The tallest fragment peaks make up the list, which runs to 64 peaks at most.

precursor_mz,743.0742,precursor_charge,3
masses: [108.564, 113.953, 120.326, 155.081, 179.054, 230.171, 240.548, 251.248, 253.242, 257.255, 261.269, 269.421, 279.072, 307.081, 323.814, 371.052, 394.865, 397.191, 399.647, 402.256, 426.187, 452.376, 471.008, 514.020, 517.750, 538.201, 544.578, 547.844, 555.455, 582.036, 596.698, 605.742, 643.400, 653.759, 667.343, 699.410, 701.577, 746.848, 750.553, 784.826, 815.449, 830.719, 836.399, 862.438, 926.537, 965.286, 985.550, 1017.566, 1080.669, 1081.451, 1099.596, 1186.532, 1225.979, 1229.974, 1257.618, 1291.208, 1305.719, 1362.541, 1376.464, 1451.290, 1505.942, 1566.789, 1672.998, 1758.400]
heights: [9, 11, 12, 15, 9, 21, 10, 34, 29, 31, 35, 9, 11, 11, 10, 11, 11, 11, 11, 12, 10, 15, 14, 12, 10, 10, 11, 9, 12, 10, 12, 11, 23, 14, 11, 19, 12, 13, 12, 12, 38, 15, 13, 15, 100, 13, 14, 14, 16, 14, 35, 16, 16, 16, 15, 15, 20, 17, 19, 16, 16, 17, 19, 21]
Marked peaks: tag ion (230.171), b2 (402.256), b4 (643.400), b6 (815.449), y9 (926.537), b8 (985.550), b9 (1099.596)
What it could be: {"(+229.16)-TALQGDLGNMAPGLSVQAVR": "90%"}
Formula: C92[13C]4H164N27[15N]O30S; Precursor mass error: +0.6 ppm; Intensity explained: 23%; Protein match: Band 7 domain-containing protein (MGAL_10B043190, A0A8B6GGD0); Position in protein: 150-169; Organism: Mytilus galloprovincialis; Order not fixed by the main ion series: T1-A2, L3-Q4, G5-D6, L7-G8, M10-A11, P12-R20

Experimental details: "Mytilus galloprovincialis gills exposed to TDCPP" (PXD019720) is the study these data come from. Taxonomy: Mytilus galloprovincialis. Cleavage enzyme: trypsin. These spectra were measured on LTQ Orbitrap Elite.